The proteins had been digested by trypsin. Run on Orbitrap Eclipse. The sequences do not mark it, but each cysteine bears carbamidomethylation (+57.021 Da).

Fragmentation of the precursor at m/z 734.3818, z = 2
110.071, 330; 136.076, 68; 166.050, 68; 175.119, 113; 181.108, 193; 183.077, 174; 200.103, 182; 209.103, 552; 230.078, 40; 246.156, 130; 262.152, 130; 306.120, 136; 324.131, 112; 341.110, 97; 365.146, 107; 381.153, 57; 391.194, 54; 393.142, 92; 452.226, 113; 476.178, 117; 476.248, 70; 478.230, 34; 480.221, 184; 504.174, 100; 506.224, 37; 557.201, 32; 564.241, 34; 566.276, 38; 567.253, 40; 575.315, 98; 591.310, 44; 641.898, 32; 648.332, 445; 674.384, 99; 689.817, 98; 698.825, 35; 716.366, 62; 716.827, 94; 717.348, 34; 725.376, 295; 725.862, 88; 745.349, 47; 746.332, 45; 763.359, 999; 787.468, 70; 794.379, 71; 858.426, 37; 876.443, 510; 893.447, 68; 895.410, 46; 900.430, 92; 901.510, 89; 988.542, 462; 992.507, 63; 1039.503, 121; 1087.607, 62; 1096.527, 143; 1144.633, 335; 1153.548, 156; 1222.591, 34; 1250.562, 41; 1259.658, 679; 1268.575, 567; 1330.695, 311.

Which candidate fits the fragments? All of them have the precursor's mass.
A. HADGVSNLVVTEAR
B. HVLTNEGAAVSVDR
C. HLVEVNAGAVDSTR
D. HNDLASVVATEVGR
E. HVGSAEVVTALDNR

A, that is, HADGVSNLVVTEAR.

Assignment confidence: confident, 99%
Peak annotations: 175.119 -> y1; 246.156 -> y2; 476.248 -> y4; 575.315 -> y5; 674.384 -> y6; 787.468 -> y7; 901.510 -> y8; 988.542 -> y9; 1087.607 -> y10; 1144.633 -> y11; 1259.658 -> y12; 1330.695 -> y13; 209.103 -> b2; 324.131 -> b3; 381.153 -> b4; 480.221 -> b5; 567.253 -> b6; 794.379 -> b8; 893.447 -> b9; 306.120 -> b3-H2O; 181.108 -> a2; 452.226 -> a5; 725.376 -> parent-H2O²⁺; 725.862 -> parent-NH3²⁺; 110.071 -> immonium H